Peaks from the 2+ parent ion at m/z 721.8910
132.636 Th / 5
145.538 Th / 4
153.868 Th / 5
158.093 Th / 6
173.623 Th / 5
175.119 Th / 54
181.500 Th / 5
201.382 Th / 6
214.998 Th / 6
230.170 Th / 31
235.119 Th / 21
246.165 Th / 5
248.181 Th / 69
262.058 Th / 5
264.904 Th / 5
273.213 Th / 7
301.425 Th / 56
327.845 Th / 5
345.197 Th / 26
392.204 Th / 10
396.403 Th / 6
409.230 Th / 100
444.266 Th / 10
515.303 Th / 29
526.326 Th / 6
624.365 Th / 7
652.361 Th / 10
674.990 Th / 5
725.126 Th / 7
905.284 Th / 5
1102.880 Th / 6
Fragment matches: y1 = 175.119 | y3 = 409.230 | b1 = 345.197 | b2 = 444.266 | b3 = 515.303 | b4 = 652.361 | y1-17 = 158.093 | y3-17 = 392.204 | a4 = 624.365 | internal-PH = 235.119 | whole tag = 230.170
Candidates:
* [TMT6plex]-DVAHLGPDPHR (98%)
PTMs: a TMT 6/10/11-plex tag on the N-terminus
Calculated monoisotopic mass: 1441.7629 Da
Mass error: +3.1 ppm
Intensity explained: 58%
Cleavages seen: 6 of 10
From protein: Dihydropyrimidinase-related protein 2 (Dpysl2, A0AAQ4VMY7)
Position in protein: 70-80
Organism: Mus musculus

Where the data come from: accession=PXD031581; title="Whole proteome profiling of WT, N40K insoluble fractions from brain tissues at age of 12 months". Taxonomy: Mus musculus. The sample: run type: fraction series; material: hippocampus; time: 12 months of age; extract: RIPA-insoluble fraction (8 M urea, 2% SDS); tmt mix: wild type and N40K transgenic; fraction: 30. The protease used was trypsin. The instrument was Q Exactive HF, and the fragmentation method was HCD.